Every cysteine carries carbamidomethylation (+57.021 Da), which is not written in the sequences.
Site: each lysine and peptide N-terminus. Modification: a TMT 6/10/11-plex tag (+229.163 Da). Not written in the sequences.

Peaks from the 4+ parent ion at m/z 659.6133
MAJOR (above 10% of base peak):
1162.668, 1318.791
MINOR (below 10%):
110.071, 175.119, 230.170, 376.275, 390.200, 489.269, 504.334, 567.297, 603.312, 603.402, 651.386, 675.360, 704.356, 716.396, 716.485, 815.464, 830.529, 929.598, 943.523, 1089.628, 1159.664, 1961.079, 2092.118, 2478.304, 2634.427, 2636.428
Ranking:
* SKEEQEKVEADMIQQR 0.60
* other 0.40
Neutral mass: 2634.424 Da
Peak annotations:
- y1, 175.119
- y5, 675.360
- b11, 1961.079
- b12, 2092.118
- intact tag, 230.170

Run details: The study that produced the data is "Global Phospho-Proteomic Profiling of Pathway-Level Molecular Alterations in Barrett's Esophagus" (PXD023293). Source species: Homo sapiens. Conditions of this sample: material: esophageal biopsy; multiplexed: Barrett's esophagus, paired adjacent normal and non-Barrett's control biopsies. Proteolytic enzyme: trypsin. Data acquired on Q Exactive HF-X. Processing: isotope clusters collapsed and converted to charge 1; other peaks left as measured.